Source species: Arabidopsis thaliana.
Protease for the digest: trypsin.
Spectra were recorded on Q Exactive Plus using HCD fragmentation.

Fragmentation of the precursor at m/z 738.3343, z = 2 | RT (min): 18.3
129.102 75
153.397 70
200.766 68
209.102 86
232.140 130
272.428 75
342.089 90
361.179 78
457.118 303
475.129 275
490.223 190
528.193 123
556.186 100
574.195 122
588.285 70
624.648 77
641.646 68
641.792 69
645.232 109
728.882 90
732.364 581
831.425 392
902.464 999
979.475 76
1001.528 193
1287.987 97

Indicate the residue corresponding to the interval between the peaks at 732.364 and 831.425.
The difference is 99.061, which corresponds to valine (V), residue mass 99.068.

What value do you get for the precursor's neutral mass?
1474.654 Da [(m/z − 1.00728) × 2].

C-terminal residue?
Arginine (R).

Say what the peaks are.
y2+ +GR = 232.140; y3+ +E = 361.179; y4+ +E = 490.223; y5+ +K[GG] = 732.364; y6+ +V = 831.425; y7+ +A = 902.464; y8+ +V = 1001.528; b4+ = 475.129; b5+ +V = 574.195; b6+ +A = 645.232; b3-H2O+ = 342.089; b4-H2O+ = 457.118; b5-H2O+ = 556.186

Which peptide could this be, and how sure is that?
EDDDVAVK[GG]EEGR - 0.99

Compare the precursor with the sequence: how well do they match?
That is an error of +0.3 ppm, since the calculated m/z is 738.3341.

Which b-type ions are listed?
b4, b5 and b6.